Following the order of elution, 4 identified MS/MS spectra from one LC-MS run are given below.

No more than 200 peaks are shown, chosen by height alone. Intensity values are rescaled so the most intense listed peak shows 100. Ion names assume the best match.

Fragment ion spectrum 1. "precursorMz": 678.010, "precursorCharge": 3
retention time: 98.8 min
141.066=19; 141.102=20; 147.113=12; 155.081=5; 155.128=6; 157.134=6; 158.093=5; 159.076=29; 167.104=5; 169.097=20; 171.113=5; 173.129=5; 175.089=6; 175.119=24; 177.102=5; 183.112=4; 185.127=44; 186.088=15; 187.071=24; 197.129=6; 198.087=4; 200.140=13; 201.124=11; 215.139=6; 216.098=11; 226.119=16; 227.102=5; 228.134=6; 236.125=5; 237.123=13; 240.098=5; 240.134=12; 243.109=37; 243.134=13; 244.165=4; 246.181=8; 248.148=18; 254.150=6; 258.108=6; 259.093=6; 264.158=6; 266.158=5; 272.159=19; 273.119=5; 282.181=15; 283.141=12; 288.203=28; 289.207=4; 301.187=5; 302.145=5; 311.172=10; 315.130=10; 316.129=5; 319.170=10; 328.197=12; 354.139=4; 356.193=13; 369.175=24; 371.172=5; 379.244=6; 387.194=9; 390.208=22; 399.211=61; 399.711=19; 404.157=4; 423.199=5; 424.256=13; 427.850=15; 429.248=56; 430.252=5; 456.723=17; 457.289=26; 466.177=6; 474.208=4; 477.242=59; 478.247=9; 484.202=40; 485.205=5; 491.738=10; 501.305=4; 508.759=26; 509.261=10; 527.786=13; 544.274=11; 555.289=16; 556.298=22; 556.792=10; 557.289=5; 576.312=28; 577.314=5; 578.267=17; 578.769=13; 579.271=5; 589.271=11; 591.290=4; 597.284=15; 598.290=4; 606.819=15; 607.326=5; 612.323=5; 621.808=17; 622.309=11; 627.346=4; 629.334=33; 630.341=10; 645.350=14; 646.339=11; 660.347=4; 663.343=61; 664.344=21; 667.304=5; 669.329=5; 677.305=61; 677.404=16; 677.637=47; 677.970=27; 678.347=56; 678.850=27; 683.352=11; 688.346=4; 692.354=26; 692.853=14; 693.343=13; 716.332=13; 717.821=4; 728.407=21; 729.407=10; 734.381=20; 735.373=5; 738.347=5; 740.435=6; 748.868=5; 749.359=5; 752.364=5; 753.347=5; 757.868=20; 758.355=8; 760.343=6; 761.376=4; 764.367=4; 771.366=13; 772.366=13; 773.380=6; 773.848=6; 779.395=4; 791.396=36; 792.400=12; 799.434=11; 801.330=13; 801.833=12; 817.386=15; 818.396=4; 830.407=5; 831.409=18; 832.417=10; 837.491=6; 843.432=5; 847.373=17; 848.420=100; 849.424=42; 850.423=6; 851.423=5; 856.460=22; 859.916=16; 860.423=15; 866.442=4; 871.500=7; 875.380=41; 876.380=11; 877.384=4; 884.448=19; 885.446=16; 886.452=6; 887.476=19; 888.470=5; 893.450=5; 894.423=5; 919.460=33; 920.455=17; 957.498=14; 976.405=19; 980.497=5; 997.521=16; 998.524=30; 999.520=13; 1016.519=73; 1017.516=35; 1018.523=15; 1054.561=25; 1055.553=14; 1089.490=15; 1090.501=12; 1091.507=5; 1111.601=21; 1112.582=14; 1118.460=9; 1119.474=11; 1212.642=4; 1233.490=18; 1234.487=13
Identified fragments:
m/z 175.119: y1 +R
m/z 319.170: y3 +GS
m/z 390.208: y4 +A
m/z 477.242: y5 +S
m/z 576.312: y6 +V
m/z 663.343: y7 +S
m/z 734.381: y8 +A
m/z 791.396: y9 +G
m/z 848.420: y10 +G
m/z 919.460: y11 +A
m/z 501.305: b5
m/z 645.350: b7 +GS
m/z 887.476: b9 +LE
m/z 1016.519: b10 +E
m/z 508.759: b10^2
m/z 158.093: y1-NH3
m/z 302.145: y3-NH3
m/z 773.380: y9-H2O
m/z 387.194: y9-H2O^2
m/z 830.407: y10-H2O
m/z 831.409: y10-NH3
m/z 757.868: y17-NH3^2
m/z 627.346: b7-H2O
m/z 740.435: b8-H2O
m/z 998.524: b10-H2O
m/z 612.323: b13-H2O^2
m/z 186.088: int(AGG)
m/z 198.087: int(GAS-H2O)
m/z 216.098: int(GAS)
m/z 226.119: int(PAG)
m/z 254.150: int(GTL-H2O)
m/z 272.159: int(GTL)
m/z 273.119: int(GGAS)
m/z 283.141: int(PAGG)
m/z 478.247: y5 M+1
m/z 509.261: b10^2 M+1
m/z 577.314: y6 M+1
m/z 664.344: y7 M+1
m/z 792.400: y9 M+1
m/z 832.417: y10-NH3 M+1
m/z 849.424: y10 M+1
m/z 850.423: y10 M+2
m/z 851.423: y10 M+3
m/z 999.520: b10-H2O M+1
m/z 1017.516: b10 M+1
m/z 1018.523: b10 M+2
Assignment: KTGTLGSLEEPAGGASVSAGSR (confidence 99%)
Elemental formula: C83H142N26O33 | Theoretical neutral mass: 2031.0233 Da | Matched intensity: 31% | Bond coverage: 14 of 21 | Protein match: DENN domain-containing protein 2B (DENND2B, P78524) | Residues whose order the peaks leave open: K1-L5, G6-S7, L8-E9, G20-S21
Likely also present: GEQGFMGNTGPTGAVGDRGPK, charge 3, m/z 678.32; its peaks: y1 147.113, b2 187.071, y2 244.165, y3 301.187, b3 315.130, y4 457.289, y6 629.334, y7 728.407, y9 856.460, y11 1054.561

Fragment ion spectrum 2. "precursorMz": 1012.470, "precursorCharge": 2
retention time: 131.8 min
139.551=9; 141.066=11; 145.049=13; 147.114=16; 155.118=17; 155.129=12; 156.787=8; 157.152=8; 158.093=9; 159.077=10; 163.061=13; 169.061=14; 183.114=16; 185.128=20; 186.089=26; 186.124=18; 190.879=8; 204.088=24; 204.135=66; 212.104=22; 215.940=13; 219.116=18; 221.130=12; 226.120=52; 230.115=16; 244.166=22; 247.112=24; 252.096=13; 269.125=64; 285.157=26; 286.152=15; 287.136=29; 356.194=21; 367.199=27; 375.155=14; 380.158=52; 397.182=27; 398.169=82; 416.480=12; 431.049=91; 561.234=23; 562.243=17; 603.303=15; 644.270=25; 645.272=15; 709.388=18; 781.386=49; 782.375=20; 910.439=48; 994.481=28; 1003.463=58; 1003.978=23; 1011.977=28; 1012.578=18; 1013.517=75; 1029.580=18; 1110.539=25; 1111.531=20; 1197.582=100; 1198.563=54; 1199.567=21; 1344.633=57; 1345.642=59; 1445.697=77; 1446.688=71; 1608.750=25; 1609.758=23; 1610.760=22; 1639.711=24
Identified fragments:
m/z 147.114: y1 +K
m/z 204.135: y2 +G
m/z 367.199: y3 +Y
m/z 781.386: y6 +REE
m/z 910.439: y7 +E
m/z 1110.539: y9 +SI
m/z 1197.582: y10 +S
m/z 1344.633: y11 +F
m/z 1445.697: y12 +T
m/z 1608.750: y13 +Y
m/z 186.089: b2 +QG
m/z 287.136: b3 +T
m/z 186.124: y2-H2O
m/z 169.061: b2-NH3
m/z 269.125: b3-H2O
m/z 397.182: b4-H2O
m/z 398.169: b4-NH3
m/z 561.234: b5-NH3
m/z 1639.711: b14-NH3
m/z 158.093: a2
m/z 1003.463: p-NH3^2
m/z 1011.977: p^2
m/z 141.066: int(GT-H2O)
m/z 159.077: int(GT)
m/z 212.104: int(TQ-H2O)
m/z 230.115: int(TQ)
m/z 286.152: int(ER)
m/z 562.243: b5-NH3 M+1
m/z 1345.642: y11 M+1
m/z 1446.688: y12 M+1
m/z 1609.758: y13 M+1
m/z 1610.760: y13 M+2
Assignment: QGTQYTFSSIEREEYGK with an M+1 precursor (confidence 90%)
Elemental formula: C88H131N23O32 | Theoretical neutral mass: 2021.9330 Da | Matched intensity: 57% | Bond coverage: 12 of 16 | Protein match: FACT complex subunit SSRP1 (SSRP1, Q08945) | Residues whose order the peaks leave open: Q1-G2, S9-I10, R12-E14

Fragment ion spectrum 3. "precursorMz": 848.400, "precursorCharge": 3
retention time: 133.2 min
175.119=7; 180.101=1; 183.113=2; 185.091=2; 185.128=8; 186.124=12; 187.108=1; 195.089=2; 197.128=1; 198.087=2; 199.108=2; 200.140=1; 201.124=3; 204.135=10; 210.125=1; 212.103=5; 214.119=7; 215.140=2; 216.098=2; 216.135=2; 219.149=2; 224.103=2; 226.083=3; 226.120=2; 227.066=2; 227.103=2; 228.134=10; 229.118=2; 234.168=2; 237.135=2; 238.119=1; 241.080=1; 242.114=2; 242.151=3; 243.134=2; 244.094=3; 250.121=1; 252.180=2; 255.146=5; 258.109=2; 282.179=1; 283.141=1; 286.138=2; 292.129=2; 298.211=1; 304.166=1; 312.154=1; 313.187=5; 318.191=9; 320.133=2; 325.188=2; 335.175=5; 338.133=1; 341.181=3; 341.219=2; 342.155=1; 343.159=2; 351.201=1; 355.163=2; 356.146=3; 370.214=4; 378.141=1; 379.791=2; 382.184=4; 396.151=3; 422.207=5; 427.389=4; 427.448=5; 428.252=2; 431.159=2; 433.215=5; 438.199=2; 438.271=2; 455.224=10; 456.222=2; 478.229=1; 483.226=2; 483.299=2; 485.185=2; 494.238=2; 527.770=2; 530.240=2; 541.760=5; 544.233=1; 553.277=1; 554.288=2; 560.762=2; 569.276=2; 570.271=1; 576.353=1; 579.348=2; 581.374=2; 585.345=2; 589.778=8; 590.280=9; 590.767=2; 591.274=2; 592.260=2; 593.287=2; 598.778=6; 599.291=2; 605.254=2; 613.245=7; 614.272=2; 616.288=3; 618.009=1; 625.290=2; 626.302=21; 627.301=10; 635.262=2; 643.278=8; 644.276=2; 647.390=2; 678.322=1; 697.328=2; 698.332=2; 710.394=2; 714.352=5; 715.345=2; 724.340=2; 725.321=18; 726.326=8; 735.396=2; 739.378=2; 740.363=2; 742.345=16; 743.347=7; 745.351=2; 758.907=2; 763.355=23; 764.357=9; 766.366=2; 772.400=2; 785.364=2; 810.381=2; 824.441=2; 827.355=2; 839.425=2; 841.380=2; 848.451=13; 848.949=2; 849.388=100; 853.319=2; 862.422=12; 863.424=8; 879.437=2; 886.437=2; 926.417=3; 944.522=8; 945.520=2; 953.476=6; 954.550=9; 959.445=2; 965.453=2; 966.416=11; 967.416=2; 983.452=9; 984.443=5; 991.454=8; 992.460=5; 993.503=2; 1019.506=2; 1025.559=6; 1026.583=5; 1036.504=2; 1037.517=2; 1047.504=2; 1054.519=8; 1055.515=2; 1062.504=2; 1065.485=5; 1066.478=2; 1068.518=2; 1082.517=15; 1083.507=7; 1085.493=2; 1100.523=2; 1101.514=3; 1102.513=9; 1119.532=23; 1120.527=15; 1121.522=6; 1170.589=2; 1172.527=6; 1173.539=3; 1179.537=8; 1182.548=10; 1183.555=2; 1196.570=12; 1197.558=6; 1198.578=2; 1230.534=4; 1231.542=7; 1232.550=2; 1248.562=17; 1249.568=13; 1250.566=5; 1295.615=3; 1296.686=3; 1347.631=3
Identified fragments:
m/z 204.135: y2 +GK
m/z 335.175: y3 +M
m/z 422.207: y4 +S
m/z 569.276: y5 +F
m/z 626.302: y6 +G
m/z 763.355: y7 +H
m/z 382.184: y7^2
m/z 862.422: y8 +V
m/z 991.454: y9 +E
m/z 1062.504: y10 +A
m/z 1119.532: y11 +G
m/z 1248.562: y12 +E
m/z 1347.631: y13 +V
m/z 244.094: b2 +QD
m/z 643.278: b5 +ENR
m/z 742.345: b6 +V
m/z 926.417: b8 +PS
m/z 983.452: b9 +G
m/z 1082.517: b10 +V
m/z 541.760: b10^2
m/z 1196.570: b11 +N
m/z 598.778: b11^2
m/z 1295.615: b12 +V
m/z 841.380: b16^2
m/z 959.445: b18^2 +VH
m/z 186.124: y2-H2O
m/z 187.108: y2-NH3
m/z 745.351: y7-H2O
m/z 1101.514: y11-H2O
m/z 1102.513: y11-NH3
m/z 1230.534: y12-H2O
m/z 1231.542: y12-NH3
m/z 226.083: b2-H2O
m/z 227.066: b2-NH3
m/z 724.340: b6-H2O
m/z 725.321: b6-NH3
m/z 965.453: b9-H2O
m/z 966.416: b9-NH3
m/z 483.226: b9-H2O^2
m/z 1065.485: b10-NH3
m/z 1179.537: b11-NH3
m/z 589.778: b11-H2O^2
m/z 590.280: b11-NH3^2
m/z 216.098: a2
m/z 714.352: a6
m/z 1054.519: a10
m/z 185.091: int(PS)
m/z 195.089: int(HG)
m/z 197.128: int(VP)
m/z 201.124: int(VE-CO)
m/z 214.119: int(VN)
m/z 224.103: int(PSG-H2O)
m/z 229.118: int(VE)
m/z 237.135: int(VH)
m/z 242.114: int(PSG)
m/z 258.109: int(EGA)
m/z 286.138: int(VEG)
m/z 292.129: int(GFS)
m/z 313.187: int(VNV)
m/z 341.181: int(VPSG)
m/z 342.155: int(HGF)
m/z 343.159: int(NVE)
m/z 455.224: int(PSGVN)
m/z 554.288: int(PSGVNV)
m/z 627.301: y6 M+1
m/z 644.276: b5 M+1
m/z 726.326: b6-NH3 M+1
m/z 743.347: b6 M+1
m/z 764.357: y7 M+1
m/z 863.424: y8 M+1
m/z 967.416: b9-NH3 M+1
m/z 992.460: y9 M+1
m/z 1055.515: a10 M+1
m/z 1120.527: y11 M+1
m/z 1121.522: y11 M+2
m/z 1232.550: y12-NH3 M+1
m/z 1249.568: y12 M+1
m/z 1250.566: y12 M+2
Assignment: QDENRVPSGVNVEGAEVHGFSMGK (confidence 99%)
Elemental formula: C106H167N33O38S | Theoretical neutral mass: 2542.1870 Da | Matched intensity: 53% | Bond coverage: 18 of 23 | Protein match: Prolyl 3-hydroxylase 2 (P3H2, Q8IVL5) | Residues whose order the peaks leave open: Q1-D2, E3-R5, P7-S8, G23-K24

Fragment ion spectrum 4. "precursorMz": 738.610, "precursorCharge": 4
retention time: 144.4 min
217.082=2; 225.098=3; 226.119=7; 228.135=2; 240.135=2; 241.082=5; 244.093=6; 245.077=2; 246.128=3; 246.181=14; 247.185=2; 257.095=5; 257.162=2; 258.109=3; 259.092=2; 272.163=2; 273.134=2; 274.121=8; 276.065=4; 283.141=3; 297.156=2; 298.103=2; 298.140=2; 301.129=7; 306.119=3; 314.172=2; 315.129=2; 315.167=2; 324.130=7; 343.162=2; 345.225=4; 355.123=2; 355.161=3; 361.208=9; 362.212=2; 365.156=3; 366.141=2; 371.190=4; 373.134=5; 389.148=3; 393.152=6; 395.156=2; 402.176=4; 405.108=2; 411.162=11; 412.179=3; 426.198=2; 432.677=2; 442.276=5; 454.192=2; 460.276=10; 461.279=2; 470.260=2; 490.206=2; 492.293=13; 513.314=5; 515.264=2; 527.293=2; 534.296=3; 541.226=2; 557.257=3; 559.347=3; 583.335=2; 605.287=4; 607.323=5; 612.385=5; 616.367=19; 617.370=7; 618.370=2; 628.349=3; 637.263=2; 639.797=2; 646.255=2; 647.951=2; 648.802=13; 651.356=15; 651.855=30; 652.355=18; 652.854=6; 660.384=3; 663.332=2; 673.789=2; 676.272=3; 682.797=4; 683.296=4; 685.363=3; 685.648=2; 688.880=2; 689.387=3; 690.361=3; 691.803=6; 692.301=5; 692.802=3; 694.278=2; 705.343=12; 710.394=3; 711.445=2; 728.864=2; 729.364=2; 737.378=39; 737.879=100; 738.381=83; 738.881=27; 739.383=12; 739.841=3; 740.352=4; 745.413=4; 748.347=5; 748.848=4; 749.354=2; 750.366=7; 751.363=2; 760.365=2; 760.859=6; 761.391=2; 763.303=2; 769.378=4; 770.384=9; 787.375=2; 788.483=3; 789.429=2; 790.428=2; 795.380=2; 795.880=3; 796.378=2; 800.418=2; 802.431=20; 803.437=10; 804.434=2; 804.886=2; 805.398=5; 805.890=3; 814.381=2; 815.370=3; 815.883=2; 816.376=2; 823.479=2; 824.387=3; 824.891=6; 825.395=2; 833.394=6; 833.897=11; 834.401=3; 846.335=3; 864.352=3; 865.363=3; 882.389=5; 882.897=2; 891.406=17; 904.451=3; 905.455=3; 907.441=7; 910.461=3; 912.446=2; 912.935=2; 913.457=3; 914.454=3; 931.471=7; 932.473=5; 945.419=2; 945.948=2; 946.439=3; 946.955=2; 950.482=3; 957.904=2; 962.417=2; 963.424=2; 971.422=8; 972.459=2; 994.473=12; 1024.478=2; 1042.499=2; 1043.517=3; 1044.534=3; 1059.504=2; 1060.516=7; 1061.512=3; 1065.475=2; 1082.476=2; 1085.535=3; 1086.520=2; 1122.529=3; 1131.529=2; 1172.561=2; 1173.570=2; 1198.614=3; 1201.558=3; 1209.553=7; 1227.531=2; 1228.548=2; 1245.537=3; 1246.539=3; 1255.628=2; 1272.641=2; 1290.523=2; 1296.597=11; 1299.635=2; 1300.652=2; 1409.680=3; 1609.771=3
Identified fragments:
m/z 246.181: y2 +VK
m/z 361.208: y3 +D
m/z 460.276: y4 +V
m/z 559.347: y5 +V
m/z 616.367: y6 +G
m/z 745.413: y7 +E
m/z 802.431: y8 +G
m/z 931.471: y9 +E
m/z 1060.516: y10 +E
m/z 690.361: y19^3
m/z 324.130: b3 +EGH
m/z 411.162: b4 +S
m/z 637.263: b6 +PE
m/z 694.278: b7 +G
m/z 1082.476: b11
m/z 1245.537: b12 +Y
m/z 691.803: b13^2 +H
m/z 748.347: b14^2 +L
m/z 804.886: b15^2 +L
m/z 833.394: b16^2 +G
m/z 945.948: b18^2 +PQ
m/z 913.457: y9-H2O
m/z 1042.499: y10-H2O
m/z 306.119: b3-H2O
m/z 393.152: b4-H2O
m/z 490.206: b5-H2O
m/z 676.272: b7-H2O
m/z 763.303: b8-H2O
m/z 864.352: b9-H2O
m/z 432.677: b9-H2O^2
m/z 963.424: b10-H2O
m/z 1227.531: b12-H2O
m/z 682.797: b13-H2O^2
m/z 795.880: b15-H2O^2
m/z 824.387: b16-H2O^2
m/z 244.093: int(GEG)
m/z 283.141: int(GPQ)
m/z 314.172: int(VVD)
m/z 343.162: int(GEGV)
m/z 355.161: int(PQE)
m/z 371.190: int(GVVD)
m/z 373.134: int(EGEG)
m/z 402.176: int(TYH)
m/z 515.264: int(TYHL)
m/z 541.226: int(PQEEG)
m/z 247.185: y2 M+1
m/z 362.212: y3 M+1
m/z 461.279: y4 M+1
m/z 617.370: y6 M+1
m/z 618.370: y6 M+2
m/z 683.296: b13-H2O^2 M+1
m/z 692.301: b13^2 M+1
m/z 692.802: b13^2 M+2
m/z 748.848: b14^2 M+1
m/z 749.354: b14^2 M+2
m/z 796.378: b15-H2O^2 M+1
m/z 803.437: y8 M+1
m/z 804.434: y8 M+2
m/z 824.891: b16-H2O^2 M+1
m/z 825.395: b16-H2O^2 M+2
m/z 833.897: b16^2 M+1
m/z 834.401: b16^2 M+2
m/z 865.363: b9-H2O M+1
m/z 914.454: y9-H2O M+1
m/z 932.473: y9 M+1
m/z 1061.512: y10 M+1
m/z 1246.539: b12 M+1
Assignment: EGHSPEGSTVTYHLLGPQEEGEGVVDVK with an M+1 precursor (confidence 90%)
Elemental formula: C127H196N34O47 | Theoretical neutral mass: 2949.3992 Da | Matched intensity: 29% | Bond coverage: 20 of 27 | Protein match: Peroxisomal membrane protein PEX14 (PEX14, O75381) | Residues whose order the peaks leave open: E1-H3, P5-E6, S8-T9, V10-T11, P17-Q18, V27-K28

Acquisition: The sample material stems from Homo sapiens. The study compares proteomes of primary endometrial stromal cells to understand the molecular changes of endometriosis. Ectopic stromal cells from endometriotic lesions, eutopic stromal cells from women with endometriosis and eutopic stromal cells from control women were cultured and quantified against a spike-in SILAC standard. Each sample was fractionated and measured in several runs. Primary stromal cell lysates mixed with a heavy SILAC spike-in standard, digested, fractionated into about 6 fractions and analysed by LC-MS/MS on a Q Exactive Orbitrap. Experimental condition: material: eutopic endometrial stromal cells; method: SILAC spike-in standard, Q Exactive LC-MS/MS. Proteolysis was carried out with trypsin. Ions fragmented via HCD.